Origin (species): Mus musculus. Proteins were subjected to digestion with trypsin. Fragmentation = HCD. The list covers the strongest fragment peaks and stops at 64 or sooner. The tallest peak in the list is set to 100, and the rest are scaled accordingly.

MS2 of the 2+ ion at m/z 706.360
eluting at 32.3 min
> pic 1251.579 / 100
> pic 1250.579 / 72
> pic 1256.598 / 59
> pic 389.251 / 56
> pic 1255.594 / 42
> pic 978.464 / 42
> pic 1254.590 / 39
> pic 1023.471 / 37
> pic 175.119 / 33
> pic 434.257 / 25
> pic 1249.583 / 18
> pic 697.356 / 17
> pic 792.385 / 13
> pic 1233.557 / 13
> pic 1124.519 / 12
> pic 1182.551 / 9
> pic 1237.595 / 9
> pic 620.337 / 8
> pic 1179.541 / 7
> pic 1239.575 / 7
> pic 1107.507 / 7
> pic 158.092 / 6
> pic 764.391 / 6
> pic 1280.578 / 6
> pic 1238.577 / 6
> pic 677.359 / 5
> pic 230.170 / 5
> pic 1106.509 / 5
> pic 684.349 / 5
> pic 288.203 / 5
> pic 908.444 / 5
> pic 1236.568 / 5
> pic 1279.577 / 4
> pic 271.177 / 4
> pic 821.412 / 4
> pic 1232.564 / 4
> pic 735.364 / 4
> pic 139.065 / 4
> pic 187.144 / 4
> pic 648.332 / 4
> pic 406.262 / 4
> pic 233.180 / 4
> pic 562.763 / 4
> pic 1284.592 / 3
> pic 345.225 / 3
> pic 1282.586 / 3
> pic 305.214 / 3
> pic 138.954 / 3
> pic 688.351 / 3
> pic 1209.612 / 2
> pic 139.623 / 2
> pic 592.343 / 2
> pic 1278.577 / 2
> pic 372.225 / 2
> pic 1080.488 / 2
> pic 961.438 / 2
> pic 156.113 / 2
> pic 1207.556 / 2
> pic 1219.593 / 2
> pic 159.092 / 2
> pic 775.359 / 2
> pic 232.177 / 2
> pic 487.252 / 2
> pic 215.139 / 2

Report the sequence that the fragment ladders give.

Precursor: m/z 706.360; charge: 2+; neutral mass: 1410.705 Da.

Reading from the C-terminal end, the y series starts at water plus a proton (19.018):
y1 175.119: +156.101 = R
y2 288.203: +113.084 = L/I
y3 389.251: +101.048 = T
y? 648.332: +259.081 = possibly C(+57.02) + V, or M + Q
y? 735.364: +87.032 = S
y? 792.385: +57.021 = G
y? 978.464: +186.079 = W
MH+ - last y ion: 433.25 = E with the terminal +304.21

From the N-terminus, the b series, with one proton (1.007) as its origin:
b1 434.257: +433.250 = E with the terminal +304.21
b2 620.337: +186.080 = W
b3 677.359: +57.022 = G
b4 764.391: +87.032 = S
b5 821.412: +57.021 = G
b6 908.444: +87.032 = S
b7 1023.471: +115.027 = D
b8 1124.519: +101.048 = T
b9 1237.595: +113.076 = L/I
Spacing between the final b ion and MH+ minus water: 156.11 = R

We match the spectrum to [+304.2071]-EWGSGSDTLR, calculated mass 1410.706 Da. These steps cannot tell L from I.

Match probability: 0.99
Interpreted peaks: 158.09 (y1-NH3+) | 159.09 (Imm-W) | 175.12 (y1+) | 187.14 (int. TL-CO) | 215.14 (int. TL) | 271.18 (y2-NH3+) | 288.20 (y2+) | 305.21 (whole tag) | 372.23 (y3-NH3+) | 389.25 (y3+) | 406.26 (a1+) | 434.26 (b1+) | 487.25 (y4-NH3+) | 592.34 (a2+) | 620.34 (b2+) | 648.33 (y6+) | 677.36 (b3+) | 697.36 (p-H2O++) | 735.36 (y7+) | 764.39 (b4+) | 775.36 (y8-NH3+) | 792.39 (y8+) | 821.41 (b5+) | 908.44 (b6+) | 961.44 (y9-NH3+) | 978.46 (y9+) | 1023.47 (b7+) | 1106.51 (b8-H2O+) | 1107.51 (b8-H2O+ isotope) | 1124.52 (b8+) | 1209.61 (a9+) | 1219.59 (b9-H2O+) | 1237.60 (b9+)